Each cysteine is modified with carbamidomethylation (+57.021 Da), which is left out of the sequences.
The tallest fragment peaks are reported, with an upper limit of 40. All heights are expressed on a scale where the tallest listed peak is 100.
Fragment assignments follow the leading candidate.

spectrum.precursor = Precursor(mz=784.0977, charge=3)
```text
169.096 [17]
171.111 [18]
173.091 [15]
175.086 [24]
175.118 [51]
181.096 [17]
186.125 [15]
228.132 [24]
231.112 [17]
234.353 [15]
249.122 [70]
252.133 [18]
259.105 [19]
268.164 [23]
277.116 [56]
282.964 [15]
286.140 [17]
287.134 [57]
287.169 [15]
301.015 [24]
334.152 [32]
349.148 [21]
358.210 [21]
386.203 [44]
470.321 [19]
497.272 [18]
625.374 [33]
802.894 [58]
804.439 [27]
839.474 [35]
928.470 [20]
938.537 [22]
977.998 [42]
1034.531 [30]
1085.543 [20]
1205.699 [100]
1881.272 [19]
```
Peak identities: y_11 1205.699; b_3 287.134; y_1 175.118; b_4 386.203; y_7 839.474; y_5 625.374; y_15-NH3²⁺ 804.439; LGG internal 228.132; PAV internal 268.164; y_8 938.537; a_4 358.210; YGQ internal 349.148; b_2 173.091
ID: TANVILGGAYGQPAVVVDTHVIR
Reliability: highly likely
PTMs: none
Chemical formula: C105H172N30O31
Monoisotopic mass: 2349.2805 Da
Backbone bonds with an ion: 8 of 22
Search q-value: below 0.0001
Species: Nitrospira moscoviensis

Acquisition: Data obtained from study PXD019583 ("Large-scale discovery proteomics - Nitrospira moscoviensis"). Taxonomy: Nitrospira moscoviensis. Sample details: run type: fraction series; strain: M-1; genome: NZ_CP011801.1; material: cells; medium: NOB mineral salts medium with nitrite; setting: membrane bioreactor, steady state; extract: soluble protein fraction, high pH reversed-phase fractionated; fraction: high pH fraction 8. Proteolysis: trypsin. The experiment used Q Exactive as its mass spectrometer.